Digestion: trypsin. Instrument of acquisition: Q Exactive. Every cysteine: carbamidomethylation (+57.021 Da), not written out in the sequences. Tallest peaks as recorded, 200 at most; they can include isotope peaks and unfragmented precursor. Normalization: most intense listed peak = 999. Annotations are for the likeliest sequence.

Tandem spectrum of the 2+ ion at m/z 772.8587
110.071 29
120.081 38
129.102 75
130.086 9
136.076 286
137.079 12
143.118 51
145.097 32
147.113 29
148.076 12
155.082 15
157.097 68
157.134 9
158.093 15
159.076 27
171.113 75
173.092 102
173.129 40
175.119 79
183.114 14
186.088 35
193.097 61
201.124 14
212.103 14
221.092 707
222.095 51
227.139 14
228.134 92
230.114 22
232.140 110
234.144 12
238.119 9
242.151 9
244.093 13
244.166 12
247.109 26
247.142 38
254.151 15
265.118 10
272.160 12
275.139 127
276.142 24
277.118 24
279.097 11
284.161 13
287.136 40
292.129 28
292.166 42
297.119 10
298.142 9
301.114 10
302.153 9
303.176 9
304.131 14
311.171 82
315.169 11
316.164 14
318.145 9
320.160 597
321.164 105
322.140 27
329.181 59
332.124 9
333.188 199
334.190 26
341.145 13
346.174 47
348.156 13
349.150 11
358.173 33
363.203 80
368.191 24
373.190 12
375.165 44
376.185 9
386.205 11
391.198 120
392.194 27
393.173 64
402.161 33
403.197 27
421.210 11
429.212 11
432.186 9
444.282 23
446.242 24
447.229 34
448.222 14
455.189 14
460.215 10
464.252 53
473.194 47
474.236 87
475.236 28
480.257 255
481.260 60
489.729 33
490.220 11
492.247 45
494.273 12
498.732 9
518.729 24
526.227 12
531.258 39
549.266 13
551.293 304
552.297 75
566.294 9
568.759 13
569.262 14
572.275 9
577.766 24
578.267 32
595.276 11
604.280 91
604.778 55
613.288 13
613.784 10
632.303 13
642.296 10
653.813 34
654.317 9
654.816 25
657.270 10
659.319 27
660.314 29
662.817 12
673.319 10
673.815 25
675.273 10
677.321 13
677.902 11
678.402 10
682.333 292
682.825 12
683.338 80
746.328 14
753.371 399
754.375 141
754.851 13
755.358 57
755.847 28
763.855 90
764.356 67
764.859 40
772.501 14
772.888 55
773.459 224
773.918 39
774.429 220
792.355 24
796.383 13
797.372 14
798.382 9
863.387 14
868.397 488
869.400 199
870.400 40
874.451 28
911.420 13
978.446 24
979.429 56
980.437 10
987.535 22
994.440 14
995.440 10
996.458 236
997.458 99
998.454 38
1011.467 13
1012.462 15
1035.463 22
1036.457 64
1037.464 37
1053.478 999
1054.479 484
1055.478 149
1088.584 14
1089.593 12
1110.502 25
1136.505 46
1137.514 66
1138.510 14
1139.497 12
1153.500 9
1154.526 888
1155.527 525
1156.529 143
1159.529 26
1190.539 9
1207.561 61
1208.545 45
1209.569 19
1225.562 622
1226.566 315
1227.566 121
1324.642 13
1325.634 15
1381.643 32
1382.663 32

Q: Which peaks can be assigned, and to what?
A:
y(1)+ 175.119
y(2)+ 232.140
y(3)+ 333.188
y(4)+ 480.257
y(5)+ 551.293
y(6)+ 682.333
y(7)+ 753.371
y(8)+ 868.397
y(9)+ 996.458
y(9)++ 498.732
y(10)+ 1053.478
y(11)+ 1154.526
y(11)++ 577.766
y(12)+ 1225.562
y(12)++ 613.288
y(13)+ 1324.642
y(13)++ 662.817
y(14)+ 1381.643
b(2)+ 221.092
b(3)+ 320.160
b(4)+ 391.198
b(5)+ 492.247
b(6)+ 549.266
b(7)+ 677.321
b(8)+ 792.355
b(9)+ 863.387
y(1)-NH3+ 158.093
y(3)-NH3+ 316.164
y(9)-H2O+ 978.446
y(9)-NH3+ 979.429
y(9)-H2O++ 489.729
y(9)-NH3++ 490.220
y(10)-H2O+ 1035.463
y(10)-NH3+ 1036.457
y(10)-NH3++ 518.729
y(11)-H2O+ 1136.505
y(11)-H2O++ 568.759
y(12)-H2O+ 1207.561
y(12)-NH3+ 1208.545
y(12)-H2O++ 604.280
y(13)-H2O++ 653.813
b(3)-H2O+ 302.153
b(4)-H2O+ 373.190
b(5)-H2O+ 474.236
b(6)-H2O+ 531.258
b(7)-H2O+ 659.319
a(2)+ 193.097
a(3)+ 292.166
a(4)+ 363.203
a(5)+ 464.252
a(8)+ 764.356
precursor-H2O++ 763.855
internal GV-CO 129.102
internal VA-CO 143.118
internal AT-CO 145.097
internal AT-H2O 155.082
internal GV 157.097
internal TG 159.076
internal VA 171.113
internal AT 173.092
internal GQ 186.088
internal ATG-H2O 212.103
internal GVA 228.134
internal ATG 230.114
internal QD 244.093
internal VAT-H2O 254.151
internal VAT 272.160
internal TGQ 287.136
internal GQD 301.114
internal GVAT 329.181
internal ATGQ 358.173
internal TGQD 402.161
immonium F 120.081
immonium Y 136.076
immonium Y isotope 137.079
b(2)+ isotope 222.095
b(3)+ isotope 321.164
y(3)+ isotope 334.190
b(5)-H2O+ isotope 475.236
y(4)+ isotope 481.260
y(5)+ isotope 552.297
y(11)-H2O++ isotope 569.262
y(11)++ isotope 578.267
y(12)-H2O++ isotope 604.778
y(12)++ isotope 613.784
y(13)-H2O++ isotope 654.317
y(6)+ isotope 683.338
y(7)+ isotope 754.375
y(8)+ isotope 869.400
y(8)+ 2nd isotope 870.400
y(9)-NH3+ isotope 980.437
y(9)+ isotope 997.458
y(9)+ 2nd isotope 998.454
y(10)-NH3+ isotope 1037.464
y(10)+ isotope 1054.479
y(10)+ 2nd isotope 1055.478
y(11)+ isotope 1155.527
y(11)+ 2nd isotope 1156.529
y(12)+ isotope 1226.566
y(12)+ 2nd isotope 1227.566
y(13)+ isotope 1325.634

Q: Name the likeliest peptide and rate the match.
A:
* YGVATGQDAMAFTGR - confident, 99%

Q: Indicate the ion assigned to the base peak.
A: That peak, m/z 1053.478, is y(10)+: the last 10 residues (GQDAMAFTGR), charge 1+.

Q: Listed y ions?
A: y1, y2, y3, y4, y5, y6, y7, y8, y9, y10, y11, y12, y13 and y14.

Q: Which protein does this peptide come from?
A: L,D-transpeptidase (EHO51_02705, A0A3G8M3M6, Methylocystis rosea), residues 88 to 102.